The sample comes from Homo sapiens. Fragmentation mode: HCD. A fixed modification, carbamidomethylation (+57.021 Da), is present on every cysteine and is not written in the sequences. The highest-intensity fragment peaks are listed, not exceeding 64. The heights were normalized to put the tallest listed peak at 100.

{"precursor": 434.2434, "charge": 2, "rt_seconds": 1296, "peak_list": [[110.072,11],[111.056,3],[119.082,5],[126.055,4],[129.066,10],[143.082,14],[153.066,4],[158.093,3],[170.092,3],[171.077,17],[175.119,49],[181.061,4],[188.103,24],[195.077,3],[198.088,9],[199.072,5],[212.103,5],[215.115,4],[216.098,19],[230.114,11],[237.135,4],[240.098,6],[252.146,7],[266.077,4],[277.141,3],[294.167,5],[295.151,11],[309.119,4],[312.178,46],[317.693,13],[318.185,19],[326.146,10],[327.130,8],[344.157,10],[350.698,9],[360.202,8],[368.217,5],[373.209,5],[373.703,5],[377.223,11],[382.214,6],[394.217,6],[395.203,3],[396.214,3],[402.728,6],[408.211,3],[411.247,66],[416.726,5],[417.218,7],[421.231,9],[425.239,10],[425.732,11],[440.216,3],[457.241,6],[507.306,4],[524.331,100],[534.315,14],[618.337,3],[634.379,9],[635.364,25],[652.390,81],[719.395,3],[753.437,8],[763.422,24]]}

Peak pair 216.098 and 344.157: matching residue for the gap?
The gap is 128.059, which matches glutamine (Q), residue mass 128.059.

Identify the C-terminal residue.
Arginine, written R.

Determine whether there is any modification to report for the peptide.
Modifications to report: none.

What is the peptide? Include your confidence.
#1 NTQLVHR, almost certain, 99%

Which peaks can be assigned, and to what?
524.33 is y4, 652.39 is y5, 411.25 is y3, 175.12 is y1, 312.18 is y2, 635.36 is y5-NH3, 188.10 is a2, 318.19 is y5-NH3^2, 216.10 is b2, 295.15 is y2-NH3, 377.22 is y6^2, 425.73 is precursor-NH3^2, 110.07 is imm H, 230.11 is int TQ, 344.16 is b3, 425.24 is precursor-H2O^2, 326.15 is b3-H2O, 198.09 is b2-H2O, 753.44 is y6, 327.13 is b3-NH3, 457.24 is b4, 394.22 is y3-NH3, 368.22 is y6-H2O^2, 294.17 is y2-H2O, 199.07 is b2-NH3, 212.10 is int TQ-H2O, 507.31 is y4-NH3, 237.14 is int VH, 158.09 is y1-NH3, 440.22 is b4-NH3

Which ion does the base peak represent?
You are looking at y4 at m/z 524.331, which corresponds to the last 4 residues (LVHR), charge 1+.